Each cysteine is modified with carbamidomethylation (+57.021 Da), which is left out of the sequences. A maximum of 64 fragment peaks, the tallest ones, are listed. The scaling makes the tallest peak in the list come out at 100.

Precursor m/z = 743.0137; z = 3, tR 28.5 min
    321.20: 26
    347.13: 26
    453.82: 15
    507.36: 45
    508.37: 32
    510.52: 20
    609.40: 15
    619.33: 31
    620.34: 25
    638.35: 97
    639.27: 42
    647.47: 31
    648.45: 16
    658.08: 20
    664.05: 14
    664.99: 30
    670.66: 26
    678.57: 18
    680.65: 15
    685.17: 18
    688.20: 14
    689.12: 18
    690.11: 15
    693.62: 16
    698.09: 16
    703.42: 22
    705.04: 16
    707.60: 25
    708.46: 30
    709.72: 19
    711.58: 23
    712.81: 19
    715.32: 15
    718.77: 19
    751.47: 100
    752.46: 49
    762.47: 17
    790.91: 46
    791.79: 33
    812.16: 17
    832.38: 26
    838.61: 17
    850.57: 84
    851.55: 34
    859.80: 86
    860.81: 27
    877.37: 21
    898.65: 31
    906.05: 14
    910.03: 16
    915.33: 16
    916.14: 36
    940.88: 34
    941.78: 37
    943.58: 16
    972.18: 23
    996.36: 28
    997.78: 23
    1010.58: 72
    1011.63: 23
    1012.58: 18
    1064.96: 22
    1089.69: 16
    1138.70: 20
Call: AFQYHGKEQQCVIMGESSK
Probability correct: 0.99
PTMs: only the fixed ones; Molecular formula: C95H147N27O31S2; Calculated mass: 2226.0198 Da; Error: -0.2 ppm; Share of listed intensity explained: 49%; Bonds covered: 12 of 18; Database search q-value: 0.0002; Order not shown by the fragments: A1-Q3, K7-Q9, G15-E16, S18-K19
Ions assigned:
    321.20: 26 [y3]
    347.13: 26 [unknown]
    453.82: 15 [unknown]
    507.36: 45 [y5]
    508.37: 32 [unknown]
    510.52: 20 [unknown]
    609.40: 15 [b10(2+)]
    619.33: 31 [unknown]
    620.34: 25 [unknown]
    638.35: 97 [y6]
    639.27: 42 [y6+i]
    647.47: 31 [b5]
    648.45: 16 [b5+i]
    658.08: 20 [unknown]
    664.05: 14 [unknown]
    664.99: 30 [unknown]
    670.66: 26 [unknown]
    678.57: 18 [unknown]
    680.65: 15 [unknown]
    685.17: 18 [unknown]
    688.20: 14 [unknown]
    689.12: 18 [unknown]
    690.11: 15 [unknown]
    693.62: 16 [unknown]
    698.09: 16 [unknown]
    703.42: 22 [unknown]
    705.04: 16 [unknown]
    707.60: 25 [unknown]
    708.46: 30 [unknown]
    709.72: 19 [unknown]
    711.58: 23 [unknown]
    712.81: 19 [unknown]
    715.32: 15 [unknown]
    718.77: 19 [unknown]
    751.47: 100 [y7]
    752.46: 49 [y7+i]
    762.47: 17 [y13(2+)]
    790.91: 46 [y14(2+)]
    791.79: 33 [unknown]
    812.16: 17 [unknown]
    832.38: 26 [unknown]
    838.61: 17 [unknown]
    850.57: 84 [y8]
    851.55: 34 [y8+i]
    859.80: 86 [y15(2+)]
    860.81: 27 [unknown]
    877.37: 21 [unknown]
    898.65: 31 [unknown]
    906.05: 14 [unknown]
    910.03: 16 [unknown]
    915.33: 16 [unknown]
    916.14: 36 [unknown]
    940.88: 34 [y16(2+)]
    941.78: 37 [unknown]
    943.58: 16 [b8-H2O]
    972.18: 23 [unknown]
    996.36: 28 [unknown]
    997.78: 23 [b17(2+)]
    1010.58: 72 [y9]
    1011.63: 23 [y9+i]
    1012.58: 18 [unknown]
    1064.96: 22 [unknown]
    1089.69: 16 [b9]
    1138.70: 20 [y10]

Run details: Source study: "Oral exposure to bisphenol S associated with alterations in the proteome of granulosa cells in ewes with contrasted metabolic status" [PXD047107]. The sample comes from Ovis aries. The sample: strain: Ile-de-France; material: granulosa cells from preovulatory follicles; fraction: gel band 1. The protease here was trypsin. Data were collected on LTQ Orbitrap Velos. MS2 resolution: low (0.5 m/z tolerance).